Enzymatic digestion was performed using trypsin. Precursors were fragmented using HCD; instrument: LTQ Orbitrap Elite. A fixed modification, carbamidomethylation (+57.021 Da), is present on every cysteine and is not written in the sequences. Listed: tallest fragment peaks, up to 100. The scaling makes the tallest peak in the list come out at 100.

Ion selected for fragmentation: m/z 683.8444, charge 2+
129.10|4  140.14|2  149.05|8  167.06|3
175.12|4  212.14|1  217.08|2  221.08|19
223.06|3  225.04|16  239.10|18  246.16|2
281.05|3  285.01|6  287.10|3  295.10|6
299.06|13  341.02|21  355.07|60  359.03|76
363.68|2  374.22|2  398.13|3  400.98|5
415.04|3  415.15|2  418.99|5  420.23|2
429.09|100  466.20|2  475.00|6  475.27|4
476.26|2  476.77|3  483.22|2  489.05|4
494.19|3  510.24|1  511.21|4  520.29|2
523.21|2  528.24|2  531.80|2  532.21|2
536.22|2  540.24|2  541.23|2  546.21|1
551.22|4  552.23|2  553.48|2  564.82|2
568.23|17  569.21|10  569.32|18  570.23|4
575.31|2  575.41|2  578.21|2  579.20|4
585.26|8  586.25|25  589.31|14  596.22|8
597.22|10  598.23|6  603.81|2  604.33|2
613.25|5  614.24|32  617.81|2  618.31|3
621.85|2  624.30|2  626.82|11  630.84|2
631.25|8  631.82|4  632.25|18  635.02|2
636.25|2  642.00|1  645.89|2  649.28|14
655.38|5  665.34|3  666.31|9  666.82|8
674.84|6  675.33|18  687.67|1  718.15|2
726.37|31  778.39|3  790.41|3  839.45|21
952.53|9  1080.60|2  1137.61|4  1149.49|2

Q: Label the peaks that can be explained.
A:
175.12	y1
246.16	y2
374.22	y3
475.27	y4
589.31	y5
726.37	y6
363.68	y6++
839.45	y7
420.23	y7++
952.53	y8
476.77	y8++
1080.60	y9
1137.61	y10
626.82	y11++
287.10	b3
415.15	b4
528.24	b5
778.39	b7
531.80	y9-H2O++
617.81	y11-H2O++
618.31	y11-NH3++
398.13	b4-NH3
510.24	b5-H2O
511.21	b5-NH3
624.30	b6-NH3
674.84	parent-H2O++
675.33	parent-NH3++

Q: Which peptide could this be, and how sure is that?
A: NDGQLLHNTQAR
Confidence: confident, 99%

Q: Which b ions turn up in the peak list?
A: b3, b4, b5 and b7.